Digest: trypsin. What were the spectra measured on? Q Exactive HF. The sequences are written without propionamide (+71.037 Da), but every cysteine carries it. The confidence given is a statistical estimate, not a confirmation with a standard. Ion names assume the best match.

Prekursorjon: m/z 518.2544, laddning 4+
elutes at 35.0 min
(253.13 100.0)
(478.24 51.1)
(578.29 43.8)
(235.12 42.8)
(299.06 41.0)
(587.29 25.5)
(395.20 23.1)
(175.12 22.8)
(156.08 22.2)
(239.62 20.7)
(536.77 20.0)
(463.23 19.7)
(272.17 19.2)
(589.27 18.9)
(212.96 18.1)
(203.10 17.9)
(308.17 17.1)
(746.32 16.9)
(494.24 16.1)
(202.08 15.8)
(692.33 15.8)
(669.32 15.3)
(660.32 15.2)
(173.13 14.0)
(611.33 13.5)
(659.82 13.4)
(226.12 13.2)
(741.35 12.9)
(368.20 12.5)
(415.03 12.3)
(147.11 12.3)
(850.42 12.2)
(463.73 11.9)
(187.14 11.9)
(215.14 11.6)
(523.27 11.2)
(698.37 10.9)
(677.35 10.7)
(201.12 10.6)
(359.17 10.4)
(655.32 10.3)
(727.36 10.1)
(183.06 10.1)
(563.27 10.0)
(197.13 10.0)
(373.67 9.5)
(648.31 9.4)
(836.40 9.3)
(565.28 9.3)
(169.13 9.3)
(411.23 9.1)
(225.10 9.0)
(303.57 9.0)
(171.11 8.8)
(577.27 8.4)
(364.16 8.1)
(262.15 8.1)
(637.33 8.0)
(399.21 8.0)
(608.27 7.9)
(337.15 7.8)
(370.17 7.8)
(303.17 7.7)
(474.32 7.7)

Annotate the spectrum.
y_1 (156.08); b_2 (171.11); internal HS (225.10); internal QP (226.12); y_2-H2O (235.12); y_4 2+ (239.62); y_2 (253.13); b_3 (308.17); y_6-NH3 2+ (359.17); y_3-NH3 (364.16); b_4 (395.20); b_8 2+ (399.21); b_9 2+ (463.23); y_4 (478.24); b_10 2+ (536.77); b_11-H2O 2+ (578.29); b_11 2+ (587.29); y_5-NH3 (589.27); b_12-H2O 2+ (659.82); b_12-NH3 2+ (660.32); y_12 2+ (741.35); b_15-H2O 2+ (836.40)

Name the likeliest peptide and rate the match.
LGHSPPHAQFTYQQPQPH
Probability: 0.99

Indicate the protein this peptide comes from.
Plexin-B2 (PLXNB2, G3X755), residues 981 to 998.

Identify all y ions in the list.
y1, y2, y4 and y12.

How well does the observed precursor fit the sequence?
Computed m/z 518.2540, giving +0.8 ppm error.

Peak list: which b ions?
b2, b3, b4, b8, b9, b10 and b11.